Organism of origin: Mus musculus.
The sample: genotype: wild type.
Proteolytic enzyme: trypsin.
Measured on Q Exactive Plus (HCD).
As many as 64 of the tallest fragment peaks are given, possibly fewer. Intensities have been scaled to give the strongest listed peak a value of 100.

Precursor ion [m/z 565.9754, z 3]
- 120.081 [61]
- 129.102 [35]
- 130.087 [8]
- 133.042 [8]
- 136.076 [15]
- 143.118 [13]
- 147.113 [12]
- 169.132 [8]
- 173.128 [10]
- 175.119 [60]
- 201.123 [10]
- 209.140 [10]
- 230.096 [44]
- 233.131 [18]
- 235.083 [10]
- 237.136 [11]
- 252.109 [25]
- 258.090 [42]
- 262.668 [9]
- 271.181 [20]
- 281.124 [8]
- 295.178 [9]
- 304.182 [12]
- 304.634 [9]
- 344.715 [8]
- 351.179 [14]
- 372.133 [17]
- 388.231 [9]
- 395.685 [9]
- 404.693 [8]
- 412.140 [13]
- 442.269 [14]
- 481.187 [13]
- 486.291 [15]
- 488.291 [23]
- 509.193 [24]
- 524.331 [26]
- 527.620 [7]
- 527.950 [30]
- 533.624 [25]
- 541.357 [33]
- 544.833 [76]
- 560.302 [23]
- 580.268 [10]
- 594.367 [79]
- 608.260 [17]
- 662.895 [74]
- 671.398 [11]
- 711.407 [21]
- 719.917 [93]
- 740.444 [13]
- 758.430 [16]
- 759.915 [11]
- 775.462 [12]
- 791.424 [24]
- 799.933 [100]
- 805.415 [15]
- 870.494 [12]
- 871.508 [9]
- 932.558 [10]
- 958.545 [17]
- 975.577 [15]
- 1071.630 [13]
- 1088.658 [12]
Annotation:
175.119  y1+
541.357  y4+
271.181  y4++
344.715  y5++
775.462  y6+
388.231  y6++
975.577  y8+
488.291  y8++
1088.658  y9+
544.833  y9++
594.367  y10++
662.895  y11++
442.269  y11+++
719.917  y12++
799.933  y13++
533.624  y13+++
258.090  b2+
372.133  b3+
509.193  b4+
608.260  b5+
304.634  b5++
404.693  b7++
524.331  y4-NH3+
262.668  y4-NH3++
671.398  y5-NH3+
758.430  y6-NH3+
871.508  y7-NH3+
958.545  y8-NH3+
1071.630  y9-NH3+
711.407  y12-NH3++
791.424  y13-NH3++
395.685  b7-H2O++
230.096  a2+
580.268  a5+
560.302  parent-NH3+++
173.128  internal LS-CO
201.123  internal LS
209.140  internal HV-CO
237.136  internal HV
252.109  internal NH
351.179  internal NHV
412.140  internal C[+57.0215]NH
120.081  Imm-F
133.042  Imm-C(cam)
Likeliest peptide: PC[+57.0215]NHVLSLSFPIRR
ID confidence: firm
Calculated mass: 1694.9039 Da; Error: +0.3 ppm; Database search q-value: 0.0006; Protein: Glutamate dehydrogenase 1, mitochondrial (Glud1, P26443); Organism: Mus musculus; Measured neutral mass: 1694.904 Da